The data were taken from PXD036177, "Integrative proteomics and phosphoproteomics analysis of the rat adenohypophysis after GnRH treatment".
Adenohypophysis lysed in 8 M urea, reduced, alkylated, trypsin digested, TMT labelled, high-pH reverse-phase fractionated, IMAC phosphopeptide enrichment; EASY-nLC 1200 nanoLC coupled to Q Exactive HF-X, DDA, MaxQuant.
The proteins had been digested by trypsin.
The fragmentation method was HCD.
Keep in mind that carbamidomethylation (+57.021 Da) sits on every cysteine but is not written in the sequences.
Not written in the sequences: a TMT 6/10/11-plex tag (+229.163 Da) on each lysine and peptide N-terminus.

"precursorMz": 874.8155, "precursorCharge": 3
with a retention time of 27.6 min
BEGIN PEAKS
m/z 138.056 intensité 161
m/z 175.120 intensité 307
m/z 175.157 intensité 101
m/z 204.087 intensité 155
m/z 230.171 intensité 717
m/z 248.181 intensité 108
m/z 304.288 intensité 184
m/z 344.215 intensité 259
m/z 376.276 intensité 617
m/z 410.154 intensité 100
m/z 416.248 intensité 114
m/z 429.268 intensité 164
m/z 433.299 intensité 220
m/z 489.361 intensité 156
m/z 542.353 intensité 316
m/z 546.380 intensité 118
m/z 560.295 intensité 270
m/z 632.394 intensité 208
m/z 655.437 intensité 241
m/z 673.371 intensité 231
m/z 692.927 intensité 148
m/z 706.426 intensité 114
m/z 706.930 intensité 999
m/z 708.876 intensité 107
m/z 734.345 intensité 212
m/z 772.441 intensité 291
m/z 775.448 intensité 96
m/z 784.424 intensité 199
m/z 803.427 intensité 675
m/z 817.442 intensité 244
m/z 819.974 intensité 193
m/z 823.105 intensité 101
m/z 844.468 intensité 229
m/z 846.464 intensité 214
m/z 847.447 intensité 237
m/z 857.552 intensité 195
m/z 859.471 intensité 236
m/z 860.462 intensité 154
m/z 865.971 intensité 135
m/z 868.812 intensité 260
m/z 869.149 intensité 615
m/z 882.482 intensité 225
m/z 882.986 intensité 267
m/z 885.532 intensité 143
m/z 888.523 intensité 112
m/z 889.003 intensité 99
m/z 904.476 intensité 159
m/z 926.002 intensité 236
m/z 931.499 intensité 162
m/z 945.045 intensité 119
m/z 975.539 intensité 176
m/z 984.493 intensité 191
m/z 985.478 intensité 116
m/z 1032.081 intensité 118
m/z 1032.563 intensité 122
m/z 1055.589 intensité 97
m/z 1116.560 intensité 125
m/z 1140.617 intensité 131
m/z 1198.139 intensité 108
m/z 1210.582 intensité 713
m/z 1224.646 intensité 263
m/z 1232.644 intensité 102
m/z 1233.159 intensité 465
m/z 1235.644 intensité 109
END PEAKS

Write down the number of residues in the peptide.
Length: 20 residues.

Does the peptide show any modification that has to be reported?
Negative.

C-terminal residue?
Residue: arginine (R).

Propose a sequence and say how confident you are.
NSELVSPVKPEHLSSGQAER
Confidence: 0.99
Alternatives: n/a

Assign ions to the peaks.
y1 = 175.120; y7 = 734.345; y9 = 984.493; y11 = 1210.582; y12++ = 784.424; y14++ = 882.482; y15++ = 926.002; y16++ = 975.539; b1 = 344.215; b3 = 560.295; b4 = 673.371; b5 = 772.441; b6 = 859.471; b8 = 1055.589; b9++ = 706.930; b11++ = 819.974; b12++ = 888.523; b13++ = 945.045; b15++ = 1032.081; b19++ = 1224.646; parent-H2O+++ = 868.812; parent-NH3+++ = 869.149; cleaved tag = 230.171; y14++ 13C = 882.986

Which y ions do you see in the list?
y1, y7, y9, y11, y12, y14, y15 and y16.